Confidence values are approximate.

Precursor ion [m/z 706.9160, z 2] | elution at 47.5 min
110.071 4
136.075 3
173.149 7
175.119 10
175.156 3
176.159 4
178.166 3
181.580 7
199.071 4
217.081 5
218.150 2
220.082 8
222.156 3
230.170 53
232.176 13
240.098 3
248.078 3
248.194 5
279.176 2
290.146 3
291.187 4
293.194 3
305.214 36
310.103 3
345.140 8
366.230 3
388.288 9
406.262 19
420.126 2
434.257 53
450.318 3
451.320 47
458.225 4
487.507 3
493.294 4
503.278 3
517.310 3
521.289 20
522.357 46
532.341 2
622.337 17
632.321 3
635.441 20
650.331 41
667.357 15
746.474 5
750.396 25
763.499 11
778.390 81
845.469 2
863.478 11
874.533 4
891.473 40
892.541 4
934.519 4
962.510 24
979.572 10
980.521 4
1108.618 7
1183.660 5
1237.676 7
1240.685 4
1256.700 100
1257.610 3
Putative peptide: (+304.21)-ESEQLAK(+304.21) [very strong]
Modified residues: a TMTpro tag on the N-terminus and a TMTpro tag on K7 | Elemental formula: C49[13C]14H107N11[15N]4O20 | Bond coverage: 6 of 6 | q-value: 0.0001 | Taxon: Mus musculus
Fragment matches:
778.390 → b4
434.257 → b1
451.320 → y1
522.357 → y2
650.331 → b3
891.473 → b5
305.214 → tag ion
750.396 → a4
962.510 → b6
521.289 → b2
635.441 → y3
406.262 → a1
622.337 → a3
863.478 → a5
763.499 → y4
979.572 → y6
345.140 → internal SEQ
746.474 → y4-17
217.081 → internal SE
458.225 → internal SEQL
892.541 → y5
493.294 → a2
934.519 → a6
874.533 → y5-18
199.071 → internal SE-18
632.321 → b3-18
503.278 → b2-18

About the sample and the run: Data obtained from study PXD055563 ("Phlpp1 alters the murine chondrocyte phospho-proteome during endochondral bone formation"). Sample species: Mus musculus. Recorded for this sample: material: chondrocytes; extract: total protein (unenriched); fraction: 08. Digestion was done with trypsin. Instrument used: Orbitrap Fusion Lumos.